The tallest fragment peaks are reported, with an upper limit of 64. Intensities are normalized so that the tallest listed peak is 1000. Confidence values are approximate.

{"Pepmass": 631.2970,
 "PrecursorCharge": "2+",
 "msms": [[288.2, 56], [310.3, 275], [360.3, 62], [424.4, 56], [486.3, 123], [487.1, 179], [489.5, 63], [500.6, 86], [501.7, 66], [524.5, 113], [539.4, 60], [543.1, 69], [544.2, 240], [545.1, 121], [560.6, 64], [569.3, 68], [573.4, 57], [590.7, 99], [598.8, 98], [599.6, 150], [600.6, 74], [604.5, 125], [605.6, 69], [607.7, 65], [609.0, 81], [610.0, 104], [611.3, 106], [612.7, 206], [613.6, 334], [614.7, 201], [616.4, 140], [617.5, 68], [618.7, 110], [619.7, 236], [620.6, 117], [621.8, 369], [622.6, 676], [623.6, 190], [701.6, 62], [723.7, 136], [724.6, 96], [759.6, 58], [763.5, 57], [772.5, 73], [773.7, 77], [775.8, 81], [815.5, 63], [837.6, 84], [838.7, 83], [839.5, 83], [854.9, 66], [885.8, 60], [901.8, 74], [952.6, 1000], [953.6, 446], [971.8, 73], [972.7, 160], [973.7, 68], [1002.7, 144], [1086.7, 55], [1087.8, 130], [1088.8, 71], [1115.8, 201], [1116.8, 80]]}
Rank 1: RYPGSFEDYK 0.90
Modifications: none | Formula: C58H80N14O18 | Mass error: +1.5 ppm | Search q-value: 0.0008
Fragment assignments: 952.6 [b8+] | 622.6 [prec-H2O++] | 953.6 [b8+ M+1] | 310.3 [y2+] | 1115.8 [b9+] | 837.6 [b7+] | 1116.8 [b9+ M+1] | 701.6 [y5+]

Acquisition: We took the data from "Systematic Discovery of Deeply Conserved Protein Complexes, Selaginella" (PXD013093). Sample organism: Selaginella moellendorffii. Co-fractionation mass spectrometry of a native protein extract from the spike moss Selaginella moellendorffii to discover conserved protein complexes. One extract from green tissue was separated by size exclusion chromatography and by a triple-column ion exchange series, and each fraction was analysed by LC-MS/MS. The sample: run type: fraction series; material: green tissue; extract: native protein extract, size exclusion chromatography; fraction: SEC fraction 23. Digest: trypsin. The mass spectrometer used for acquisition was Orbitrap Fusion Lumos. Expect fragment mass errors of up to 0.5 m/z.